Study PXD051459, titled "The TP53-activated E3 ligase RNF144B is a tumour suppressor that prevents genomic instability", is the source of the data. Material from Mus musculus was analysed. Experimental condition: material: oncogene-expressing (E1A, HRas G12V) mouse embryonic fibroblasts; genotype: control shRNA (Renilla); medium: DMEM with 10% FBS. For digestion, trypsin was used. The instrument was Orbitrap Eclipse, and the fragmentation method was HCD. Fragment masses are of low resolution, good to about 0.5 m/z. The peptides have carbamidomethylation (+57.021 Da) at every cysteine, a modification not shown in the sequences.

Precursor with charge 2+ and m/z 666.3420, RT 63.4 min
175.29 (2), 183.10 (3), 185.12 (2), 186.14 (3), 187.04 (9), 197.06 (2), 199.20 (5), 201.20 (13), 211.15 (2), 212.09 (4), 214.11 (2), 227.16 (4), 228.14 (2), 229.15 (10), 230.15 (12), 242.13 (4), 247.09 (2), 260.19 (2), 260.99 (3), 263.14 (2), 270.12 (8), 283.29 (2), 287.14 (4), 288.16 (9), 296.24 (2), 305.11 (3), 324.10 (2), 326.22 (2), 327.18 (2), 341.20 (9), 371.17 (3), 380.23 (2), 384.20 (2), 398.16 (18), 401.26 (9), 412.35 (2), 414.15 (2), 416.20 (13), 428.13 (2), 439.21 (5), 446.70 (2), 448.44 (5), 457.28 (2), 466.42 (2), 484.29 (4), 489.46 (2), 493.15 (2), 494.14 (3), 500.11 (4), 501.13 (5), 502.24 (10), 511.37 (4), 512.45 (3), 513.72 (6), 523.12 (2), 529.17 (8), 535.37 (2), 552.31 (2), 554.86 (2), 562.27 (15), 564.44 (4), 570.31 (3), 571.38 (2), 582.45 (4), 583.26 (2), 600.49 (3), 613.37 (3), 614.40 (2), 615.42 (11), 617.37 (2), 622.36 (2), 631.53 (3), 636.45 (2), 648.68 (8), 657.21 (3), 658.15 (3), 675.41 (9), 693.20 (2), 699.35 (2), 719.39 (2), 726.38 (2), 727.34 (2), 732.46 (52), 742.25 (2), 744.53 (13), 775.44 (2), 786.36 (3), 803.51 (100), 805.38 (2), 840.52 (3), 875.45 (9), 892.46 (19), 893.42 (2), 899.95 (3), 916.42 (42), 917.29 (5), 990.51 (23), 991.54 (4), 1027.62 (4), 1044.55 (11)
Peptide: DATQIAGLNCLR
Probability: 0.99
Runners-up: none close
Elemental formula: C54H94N18O19S | Calculated monoisotopic mass: 1330.6663 Da | Precursor error: +2.3 ppm | Backbone bonds with an ion: 7 of 11 | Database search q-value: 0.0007 | Protein: Heat shock 70 kDa protein 4 (Hspa4, Q61316) | Measured neutral mass: 1330.669 Da | Specificity: one end was not made by the enzyme
Interpreted peaks: 187.04 -> b2; 288.16 -> b3 or y2; 398.16 -> b4-H2O; 416.20 -> b4; 529.17 -> b5; 562.27 -> y4; 675.41 -> y5; 732.46 -> y6; 786.36 -> y7-NH3; 803.51 -> y7; 916.42 -> y8; 917.29 -> y8 M+1; 1044.55 -> y9